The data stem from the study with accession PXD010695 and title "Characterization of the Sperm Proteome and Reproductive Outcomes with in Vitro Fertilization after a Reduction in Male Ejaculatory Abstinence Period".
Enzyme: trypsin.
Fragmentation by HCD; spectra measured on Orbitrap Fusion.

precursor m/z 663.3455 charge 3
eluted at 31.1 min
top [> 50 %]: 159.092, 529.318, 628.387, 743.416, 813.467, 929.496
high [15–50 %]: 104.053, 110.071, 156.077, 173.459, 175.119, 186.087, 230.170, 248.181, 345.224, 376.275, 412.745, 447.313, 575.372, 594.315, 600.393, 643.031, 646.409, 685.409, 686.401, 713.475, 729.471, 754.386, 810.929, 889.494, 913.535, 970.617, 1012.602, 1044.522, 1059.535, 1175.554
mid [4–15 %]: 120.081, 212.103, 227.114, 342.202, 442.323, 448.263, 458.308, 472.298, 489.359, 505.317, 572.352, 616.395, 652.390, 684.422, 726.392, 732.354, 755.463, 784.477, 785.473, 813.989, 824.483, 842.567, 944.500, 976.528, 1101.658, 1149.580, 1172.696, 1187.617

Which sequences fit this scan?
1. [TMT6plex]-ELGVGQMDWGNNLGLR: secure

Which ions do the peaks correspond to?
[(104.053, "imm. M"), (159.092, "imm. W"), (175.119, "y1"), (186.087, "internal GQ"), (230.170, "intact tag"), (345.224, "y3"), (458.308, "y4"), (472.298, "b2"), (529.318, "b3"), (572.352, "y5"), (600.393, "a4"), (628.387, "b4"), (685.409, "b5"), (686.401, "y6"), (726.392, "y7-NH3"), (743.416, "y7"), (785.473, "a6"), (813.467, "b6"), (929.496, "y8"), (944.500, "b7"), (1044.522, "y9"), (1059.535, "b8"), (1175.554, "y10")]
Apparently also in the isolation window: [TMT6plex]-LVGQGASAVLLDLPNSGGEAQAK[TMT6plex] [z=4] - y1 376.275, b2 442.323, y2 447.313, y3 575.372, y4 646.409, b5 684.422, b6 755.463, y7 889.494, b8 913.535, y8 976.528, b9 1012.602, y10 1187.617